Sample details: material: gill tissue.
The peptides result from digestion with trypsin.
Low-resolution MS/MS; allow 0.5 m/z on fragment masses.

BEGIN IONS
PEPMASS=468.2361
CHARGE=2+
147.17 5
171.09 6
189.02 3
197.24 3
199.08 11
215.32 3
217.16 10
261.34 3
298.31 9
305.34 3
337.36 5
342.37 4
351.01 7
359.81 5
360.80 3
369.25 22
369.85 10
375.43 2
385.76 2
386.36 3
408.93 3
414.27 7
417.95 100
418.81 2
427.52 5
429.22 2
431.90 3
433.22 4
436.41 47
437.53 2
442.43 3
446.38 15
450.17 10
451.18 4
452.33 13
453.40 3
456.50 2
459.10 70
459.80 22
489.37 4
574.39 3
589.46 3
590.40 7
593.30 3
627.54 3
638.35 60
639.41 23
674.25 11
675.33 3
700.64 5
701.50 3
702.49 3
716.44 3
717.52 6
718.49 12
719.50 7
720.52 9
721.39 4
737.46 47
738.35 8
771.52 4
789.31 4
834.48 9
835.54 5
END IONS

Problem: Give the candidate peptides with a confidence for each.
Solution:
- TPVWM(ox)SAK (0.99)

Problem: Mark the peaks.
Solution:
417.95,y7++
459.10,parent-H2O++
638.35,y5
737.46,y6
639.41,y5 isotope
369.25,y6++
452.33,y4
718.49,b6
199.08,b2
298.31,b3
834.48,y7
738.35,y6 isotope
835.54,y7 isotope
147.17,y1
771.52,b7-H2O
305.34,y3
453.40,y4 isotope

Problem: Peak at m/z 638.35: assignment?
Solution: Peak m/z 638.35 -> y5: the last 5 residues (WMSAK), charge 1+.

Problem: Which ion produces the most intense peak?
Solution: m/z 417.95 is labelled y7++, which refers to the last 7 residues (PVWMSAK), charge 2+.